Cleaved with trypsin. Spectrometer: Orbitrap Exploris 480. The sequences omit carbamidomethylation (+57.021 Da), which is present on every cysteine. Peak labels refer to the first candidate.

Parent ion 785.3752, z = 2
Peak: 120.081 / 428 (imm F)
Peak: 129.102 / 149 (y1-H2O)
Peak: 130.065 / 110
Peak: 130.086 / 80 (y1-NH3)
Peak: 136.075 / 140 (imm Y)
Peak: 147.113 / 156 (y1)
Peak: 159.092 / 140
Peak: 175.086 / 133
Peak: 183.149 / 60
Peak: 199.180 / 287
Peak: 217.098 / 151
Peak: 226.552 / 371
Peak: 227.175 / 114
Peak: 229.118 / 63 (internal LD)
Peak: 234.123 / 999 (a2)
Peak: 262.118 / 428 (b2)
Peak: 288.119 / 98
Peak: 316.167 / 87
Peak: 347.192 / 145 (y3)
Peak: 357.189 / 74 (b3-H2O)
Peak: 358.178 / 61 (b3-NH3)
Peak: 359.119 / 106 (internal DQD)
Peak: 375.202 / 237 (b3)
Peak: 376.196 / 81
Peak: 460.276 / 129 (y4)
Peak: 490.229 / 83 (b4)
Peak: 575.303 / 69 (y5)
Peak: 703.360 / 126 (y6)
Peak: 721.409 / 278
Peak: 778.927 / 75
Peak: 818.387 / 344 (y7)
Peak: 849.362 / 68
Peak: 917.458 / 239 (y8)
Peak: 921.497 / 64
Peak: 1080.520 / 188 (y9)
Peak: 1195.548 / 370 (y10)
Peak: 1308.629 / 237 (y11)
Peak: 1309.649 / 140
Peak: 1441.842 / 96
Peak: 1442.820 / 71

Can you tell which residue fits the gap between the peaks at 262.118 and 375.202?
The distance between the peaks is 113.084, which fits the residue mass of leucine or isoleucine (L/I), 113.084.

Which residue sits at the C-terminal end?
Lysine (K)

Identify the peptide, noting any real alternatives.
NFLDYVDQDIAEK, 0.99